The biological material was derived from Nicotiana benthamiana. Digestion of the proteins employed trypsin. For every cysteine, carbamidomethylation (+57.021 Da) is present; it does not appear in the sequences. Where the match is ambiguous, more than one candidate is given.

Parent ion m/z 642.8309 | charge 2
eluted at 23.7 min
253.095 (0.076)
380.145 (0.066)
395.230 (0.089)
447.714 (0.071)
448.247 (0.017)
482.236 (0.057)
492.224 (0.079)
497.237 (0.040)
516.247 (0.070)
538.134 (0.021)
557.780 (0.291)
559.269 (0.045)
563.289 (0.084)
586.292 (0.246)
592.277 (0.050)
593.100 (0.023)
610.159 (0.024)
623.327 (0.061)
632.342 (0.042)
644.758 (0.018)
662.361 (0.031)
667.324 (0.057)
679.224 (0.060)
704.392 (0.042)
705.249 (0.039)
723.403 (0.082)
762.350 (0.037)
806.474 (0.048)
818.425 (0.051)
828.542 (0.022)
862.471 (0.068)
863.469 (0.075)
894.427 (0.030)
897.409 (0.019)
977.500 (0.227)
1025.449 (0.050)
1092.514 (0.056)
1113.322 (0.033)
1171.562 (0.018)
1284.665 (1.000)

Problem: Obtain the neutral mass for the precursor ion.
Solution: A neutral mass of 1283.647 Da follows from (m/z − 1.00728) × 2.

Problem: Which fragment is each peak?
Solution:
y5 563.289
y6 662.361
y8 862.471
y9 977.500
y10++ 557.780
y11 1171.562
y11++ 586.292
b6 623.327
b9 894.427
b9++ 447.714
b5-H2O 492.224
prec 1284.665

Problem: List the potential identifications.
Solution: LGHDSLVDGMLK
Reliability: high, 99%

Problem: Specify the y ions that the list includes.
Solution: y5, y6, y8, y9, y10 and y11.

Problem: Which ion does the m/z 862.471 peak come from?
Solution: It is y8 at m/z 862.471: the last 8 residues (SLVDGMLK), charge 1+.

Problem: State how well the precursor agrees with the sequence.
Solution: Against the calculated m/z of 642.8345, the error is -5.5 ppm.

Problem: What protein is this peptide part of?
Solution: Acetyl-CoA acetyltransferase, cytosolic 1 isoform X1 (LOC104214082, A0A1U7VJH7, Nicotiana sylvestris), residues 144 to 155; it is shared, with other genes numbering 5.